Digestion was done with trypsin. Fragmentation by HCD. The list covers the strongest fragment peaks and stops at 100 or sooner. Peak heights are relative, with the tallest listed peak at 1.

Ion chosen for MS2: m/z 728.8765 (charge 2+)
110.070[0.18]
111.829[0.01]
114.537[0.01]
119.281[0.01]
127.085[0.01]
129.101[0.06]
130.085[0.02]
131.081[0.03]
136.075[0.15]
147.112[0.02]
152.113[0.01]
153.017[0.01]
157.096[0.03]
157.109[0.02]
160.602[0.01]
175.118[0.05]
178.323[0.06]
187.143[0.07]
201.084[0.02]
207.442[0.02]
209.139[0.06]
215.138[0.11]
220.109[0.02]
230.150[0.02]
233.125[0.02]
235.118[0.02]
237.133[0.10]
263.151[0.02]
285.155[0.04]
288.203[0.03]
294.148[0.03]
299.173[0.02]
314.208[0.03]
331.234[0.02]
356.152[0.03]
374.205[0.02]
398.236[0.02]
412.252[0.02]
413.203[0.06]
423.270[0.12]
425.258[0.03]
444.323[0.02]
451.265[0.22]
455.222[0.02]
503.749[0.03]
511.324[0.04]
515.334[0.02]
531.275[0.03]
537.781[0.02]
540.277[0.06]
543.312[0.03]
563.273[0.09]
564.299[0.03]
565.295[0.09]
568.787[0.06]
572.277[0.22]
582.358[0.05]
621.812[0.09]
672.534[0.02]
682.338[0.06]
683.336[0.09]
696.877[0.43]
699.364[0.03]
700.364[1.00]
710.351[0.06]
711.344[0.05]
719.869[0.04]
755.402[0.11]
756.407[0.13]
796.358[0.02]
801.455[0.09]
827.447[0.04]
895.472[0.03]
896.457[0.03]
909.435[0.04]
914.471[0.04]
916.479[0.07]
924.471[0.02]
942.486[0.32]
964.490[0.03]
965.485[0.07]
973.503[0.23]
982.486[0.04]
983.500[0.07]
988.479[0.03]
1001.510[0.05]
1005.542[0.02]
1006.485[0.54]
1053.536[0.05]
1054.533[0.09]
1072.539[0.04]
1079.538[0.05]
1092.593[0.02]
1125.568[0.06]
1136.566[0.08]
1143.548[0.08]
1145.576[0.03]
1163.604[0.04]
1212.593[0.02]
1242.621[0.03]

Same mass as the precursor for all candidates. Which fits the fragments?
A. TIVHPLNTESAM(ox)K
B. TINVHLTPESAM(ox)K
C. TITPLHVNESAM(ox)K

Answer: A

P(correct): 0.99
Fragment annotation: 1006.485: y9; 696.877: precursor-CH4SO^2; 942.486: y9-CH4SO; 451.265: b4; 572.277: y10^2; 110.070: imm H; 423.270: a4; 215.138: b2; 621.812: y11^2; 563.273: y10-H2O^2; 1143.548: y10; 187.143: a2; 129.101: y1-H2O; 540.277: y10-CH4SO^2; 719.869: precursor-H2O^2; 909.435: y8; 1163.604: b11; 1242.621: y11; 503.749: y9^2; 988.479: y9-H2O; 314.208: b3; 294.148: y2; 537.781: b10-H2O^2; 147.112: y1; 1005.542: b9; 796.358: y7; 230.150: y2-CH4SO; 455.222: y8^2; 130.085: y1-NH3